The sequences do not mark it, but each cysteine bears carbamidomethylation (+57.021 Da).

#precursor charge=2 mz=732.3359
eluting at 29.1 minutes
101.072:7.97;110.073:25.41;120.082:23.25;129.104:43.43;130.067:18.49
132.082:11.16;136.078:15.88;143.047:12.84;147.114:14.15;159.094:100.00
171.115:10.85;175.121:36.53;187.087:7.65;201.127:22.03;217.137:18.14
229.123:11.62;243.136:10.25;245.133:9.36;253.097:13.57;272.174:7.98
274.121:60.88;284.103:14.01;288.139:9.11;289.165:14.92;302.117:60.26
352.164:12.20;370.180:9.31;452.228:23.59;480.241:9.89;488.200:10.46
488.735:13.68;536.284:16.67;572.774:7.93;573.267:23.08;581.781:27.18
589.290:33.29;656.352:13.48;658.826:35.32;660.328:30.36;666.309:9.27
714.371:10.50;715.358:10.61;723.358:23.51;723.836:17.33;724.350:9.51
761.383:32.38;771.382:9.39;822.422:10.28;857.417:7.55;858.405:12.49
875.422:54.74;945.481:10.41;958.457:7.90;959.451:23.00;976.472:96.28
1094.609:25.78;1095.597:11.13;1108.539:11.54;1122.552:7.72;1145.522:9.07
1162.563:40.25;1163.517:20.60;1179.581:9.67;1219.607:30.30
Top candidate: DWWTNTAHYNR
Match confidence: high
Mods: none; Bond coverage: 9 of 10; Observed mass: 1462.657 Da; Termini: one end was not made by the enzyme; Residues whose order the peaks leave open: D1-W2
Ions assigned: {"imm(H)": 110.073, "imm(Y)": 136.078, "imm(W)": 159.094, "y1": 175.121, "a2": 274.121, "b2-H2O": 284.103, "int(WT)": 288.139, "y2": 289.165, "b2": 302.117, "y3": 452.228, "b3": 488.200, "y8(2+)": 488.735, "y9-H2O(2+)": 572.774, "y9-NH3(2+)": 573.267, "y9(2+)": 581.781, "y4": 589.290, "y5": 660.328, "y10-NH3(2+)": 666.309, "y6": 761.383, "y7-H2O": 857.417, "y7-NH3": 858.405, "y7": 875.422, "y8-H2O": 958.457, "y8-NH3": 959.451, "y8": 976.472, "y9-NH3": 1145.522, "y9": 1162.563}

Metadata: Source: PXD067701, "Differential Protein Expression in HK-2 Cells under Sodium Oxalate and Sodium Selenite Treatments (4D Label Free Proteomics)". Organism: Homo sapiens. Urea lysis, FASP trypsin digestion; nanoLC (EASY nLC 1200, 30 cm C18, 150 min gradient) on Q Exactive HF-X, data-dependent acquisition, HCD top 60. Experimental condition: strain: HK-2; material: cells. The protease here was trypsin. Fragmentation: HCD.